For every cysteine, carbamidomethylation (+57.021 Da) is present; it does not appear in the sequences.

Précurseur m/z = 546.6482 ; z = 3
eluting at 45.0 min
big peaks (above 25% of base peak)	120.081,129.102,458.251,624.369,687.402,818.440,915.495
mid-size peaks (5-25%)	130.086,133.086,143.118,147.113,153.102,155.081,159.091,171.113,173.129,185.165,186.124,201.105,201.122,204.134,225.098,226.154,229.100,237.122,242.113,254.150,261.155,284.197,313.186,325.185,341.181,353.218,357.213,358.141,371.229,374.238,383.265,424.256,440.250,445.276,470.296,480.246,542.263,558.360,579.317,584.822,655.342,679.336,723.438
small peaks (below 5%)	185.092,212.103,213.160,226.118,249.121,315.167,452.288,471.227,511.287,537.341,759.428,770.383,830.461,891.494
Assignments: 147.113 [y1]; 261.155 [y2]; 374.238 [y3]; 445.276 [y4]; 558.360 [y5]; 687.402 [y6]; 818.440 [y7]; 915.495 [y8]; 458.251 [y8++]; 584.822 [y11++]; 171.113 [b2]; 284.197 [b3]; 383.265 [b4]; 470.296 [b5]; 624.369 [b7]; 723.438 [b8]; 129.102 [y1-H2O]; 130.086 [y1-NH3]; 357.213 [y3-NH3]; 153.102 [b2-H2O]; 452.288 [b5-H2O]; 143.118 [a2]; 155.081 [internal PG]; 185.092 [internal SP]; 185.165 [internal IV-CO]; 201.105 [internal PM-CO]; 213.160 [internal IV]; 229.100 [internal PM]; 242.113 [internal SPG]; 254.150 [internal PGV]; 341.181 [internal VSPG]; 358.141 [internal PME]; 371.229 [internal AIVS]; 471.227 [internal PMEI]; 542.263 [internal PMEIA]; 655.342 [internal PMEIAL]
Proposed peptide: VAIVSPGVPMEIALNK
P(correct): 0.99
Also possible: none
Modifications: none
Formula: C74H128N18O21S
Theoretical neutral mass: 1636.9222 Da
Precursor error: +0.3 ppm
Bond coverage: 13 of 15
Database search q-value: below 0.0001
Taxon: Nezara viridula
Stretches of unproven order: V1-A2, P6-G7

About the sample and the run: The sample was obtained from Nezara viridula. Conditions of this sample: material: salivary glands; sex and stage: mature female; extract: soluble protein extract, trypsin digest. For digestion, trypsin was used. The instrument was Q Exactive Plus.